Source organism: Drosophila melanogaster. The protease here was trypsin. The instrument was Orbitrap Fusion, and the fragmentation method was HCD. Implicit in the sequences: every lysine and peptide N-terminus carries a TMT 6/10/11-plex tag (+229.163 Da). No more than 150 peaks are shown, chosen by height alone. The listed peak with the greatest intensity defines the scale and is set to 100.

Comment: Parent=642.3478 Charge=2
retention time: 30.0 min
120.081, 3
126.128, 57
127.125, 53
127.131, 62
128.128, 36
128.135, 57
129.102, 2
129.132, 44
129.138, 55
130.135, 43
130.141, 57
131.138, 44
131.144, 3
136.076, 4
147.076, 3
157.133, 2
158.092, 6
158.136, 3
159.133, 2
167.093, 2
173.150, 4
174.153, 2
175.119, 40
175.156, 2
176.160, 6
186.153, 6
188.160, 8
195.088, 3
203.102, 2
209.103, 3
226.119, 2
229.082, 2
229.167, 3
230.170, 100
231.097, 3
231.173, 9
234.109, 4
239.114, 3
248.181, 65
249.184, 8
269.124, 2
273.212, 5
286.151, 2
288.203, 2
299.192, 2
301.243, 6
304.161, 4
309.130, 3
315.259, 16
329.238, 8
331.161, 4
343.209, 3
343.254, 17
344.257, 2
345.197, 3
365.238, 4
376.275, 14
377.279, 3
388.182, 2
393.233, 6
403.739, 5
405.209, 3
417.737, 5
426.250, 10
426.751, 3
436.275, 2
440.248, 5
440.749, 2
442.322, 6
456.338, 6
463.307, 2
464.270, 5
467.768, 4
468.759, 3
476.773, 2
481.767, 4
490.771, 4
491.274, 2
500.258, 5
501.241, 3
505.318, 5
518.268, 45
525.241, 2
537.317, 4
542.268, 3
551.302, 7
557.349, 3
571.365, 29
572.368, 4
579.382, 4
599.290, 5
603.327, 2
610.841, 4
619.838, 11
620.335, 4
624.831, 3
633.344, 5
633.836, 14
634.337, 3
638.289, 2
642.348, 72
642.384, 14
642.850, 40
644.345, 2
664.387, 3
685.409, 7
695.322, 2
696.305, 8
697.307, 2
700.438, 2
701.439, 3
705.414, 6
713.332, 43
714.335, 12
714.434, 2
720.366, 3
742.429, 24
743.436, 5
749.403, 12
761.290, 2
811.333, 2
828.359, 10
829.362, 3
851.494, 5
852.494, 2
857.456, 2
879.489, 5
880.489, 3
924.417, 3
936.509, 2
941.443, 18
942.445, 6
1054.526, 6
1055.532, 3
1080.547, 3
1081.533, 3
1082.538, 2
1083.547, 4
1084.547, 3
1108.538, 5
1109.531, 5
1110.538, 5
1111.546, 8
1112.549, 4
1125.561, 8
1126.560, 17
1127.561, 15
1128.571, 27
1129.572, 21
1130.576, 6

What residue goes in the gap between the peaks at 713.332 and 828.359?
A gap of 115.027 fits aspartate (D), residue mass 115.027.

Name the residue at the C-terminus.
Arginine, R.

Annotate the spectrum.
whole tag (230.170), precursor^2+ (642.348), tag reporter (127.131), tag reporter (126.128), tag reporter (130.141), tag reporter (128.135), tag reporter (129.138), tag reporter (127.125), tag reporter (131.138), tag reporter (129.132), y6 (713.332), tag reporter (130.135), precursor^2+ M+1 (642.850), y1 (175.119), tag reporter (128.128), b3 (571.365), b5 (742.429), y8 (941.443), b1 (343.254), a1 (315.259), precursor-NH3^2+ (633.836), y6 M+1 (714.335), y7 (828.359), whole tag M+1 (231.173), y6-NH3 (696.305), b4 (685.409), y1-NH3 (158.092), y8 M+1 (942.445), b2 (456.338), precursor-H2O^2+ (633.344), b6 (879.489), y5 (599.290), a6 (851.494), b5 M+1 (743.436), b6^2+ (440.248), b7-H2O^2+ (481.767), b3 M+1 (572.368), y2 (304.161), b7^2+ (490.771), y3 (405.209), y7 M+1 (829.362), y4 (542.268), precursor-NH3^2+ M+1 (634.337), tag reporter (131.144), int NGH (309.130), b6 M+1 (880.489), y8-NH3 (924.417), a5 (714.434), y3-NH3 (388.182), y6-NH3 M+1 (697.307), y7-NH3 (811.333), b6^2+ M+1 (440.749), y4-NH3 (525.241), y6-H2O (695.322), b1 M+1 (344.257), b7^2+ M+1 (491.274), y2-H2O (286.151), a6 M+1 (852.494)

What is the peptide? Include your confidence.
ILDNGHTER - confident

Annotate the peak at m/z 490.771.
m/z 490.771 is labelled b7^2+, which refers to the first 7 residues (ILDNGHT), charge 2+.

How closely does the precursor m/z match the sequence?
Computed m/z 642.3489, giving -1.7 ppm error.

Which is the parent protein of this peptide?
DUF753 domain-containing protein (Dmel\CG13492, Q8MLU9), residues 314 to 322.